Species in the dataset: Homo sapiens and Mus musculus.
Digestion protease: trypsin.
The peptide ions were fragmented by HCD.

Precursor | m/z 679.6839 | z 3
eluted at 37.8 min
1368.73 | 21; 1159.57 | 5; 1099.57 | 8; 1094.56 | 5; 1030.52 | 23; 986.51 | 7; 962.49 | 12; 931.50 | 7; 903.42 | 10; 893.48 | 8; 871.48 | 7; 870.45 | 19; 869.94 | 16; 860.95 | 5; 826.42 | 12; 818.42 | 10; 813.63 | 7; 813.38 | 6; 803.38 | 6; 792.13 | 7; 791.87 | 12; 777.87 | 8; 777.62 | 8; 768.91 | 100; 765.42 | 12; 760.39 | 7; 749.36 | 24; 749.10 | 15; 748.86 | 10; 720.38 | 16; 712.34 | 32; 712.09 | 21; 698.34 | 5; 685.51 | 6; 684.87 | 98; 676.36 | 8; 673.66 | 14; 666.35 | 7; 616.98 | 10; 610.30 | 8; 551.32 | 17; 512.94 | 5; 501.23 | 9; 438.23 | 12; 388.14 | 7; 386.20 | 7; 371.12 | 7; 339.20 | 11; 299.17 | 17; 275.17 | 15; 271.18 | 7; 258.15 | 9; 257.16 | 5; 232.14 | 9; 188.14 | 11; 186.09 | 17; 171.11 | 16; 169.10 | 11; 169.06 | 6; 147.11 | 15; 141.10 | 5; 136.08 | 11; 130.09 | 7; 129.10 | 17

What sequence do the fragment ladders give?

Precursor at m/z 679.6839 and 3+, hence neutral mass 2036.030 Da.

Beginning at water plus a proton (19.018), read the y ions from the C-terminus:
y1 147.11: +128.09 = K
y2 275.17: +128.06 = Q
y3 438.23: +163.06 = Y
y4 551.32: +113.09 = L/I
y5 666.35: +115.03 = D
y6 765.42: +99.07 = V
y7 893.48: +128.06 = Q
y8 1030.52: +137.04 = H
y ion 1368.73: +338.21 = an unread stretch
How far from the last y ion to MH+? 668.31 = an unread stretch

b series, reading in from the N-terminus, initial value a proton (1.007):
b2 171.11: +170.10 = a gap consistent with A + V, or G + L/I
b3 299.17: +128.06 = Q
b4 386.20: +87.03 = S
b5 501.23: +115.03 = D

Between the cleavages of b 501.23 and y 1368.73, by the precursor mass: 168.08 = a gap consistent with A + P

That gives <gap 170.10>QSD<gap 168.08><gap 338.21>HQVDLYQK; these steps do not settle the rest. Any L could be I.

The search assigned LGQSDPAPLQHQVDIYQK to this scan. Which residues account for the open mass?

170.10 Da is LG, whose residues add up to 170.106.
168.08 Da is PA, whose residues add up to 168.090.
338.21 Da is PLQ, whose residues add up to 338.195.
Total: 2036.033 Da calculated, 2036.030 Da from the precursor.

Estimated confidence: firm, 99%
What each peak is:
147.11: y1
275.17: y2
438.23: y3
551.32: y4
666.35: y5
765.42: y6
893.48: y7
1030.52: y8
1368.73: y11
684.87: y11^2
720.38: y12^2
768.91: y13^2
826.42: y14^2
869.94: y15^2
962.49: y17^2
171.11: b2
299.17: b3
386.20: b4
501.23: b5
129.10: y1-H2O
130.09: y1-NH3
257.16: y2-H2O
258.15: y2-NH3
676.36: y11-NH3^2
760.39: y13-NH3^2
860.95: y15-H2O^2
749.36: b8-NH3
271.18: a3
141.10: int(PA-CO)
169.10: int(PA)
186.09: int(GQ)
339.20: int(PLQ)
388.14: int(GQSD)
136.08: imm(Y)
870.45: y15^2 iso1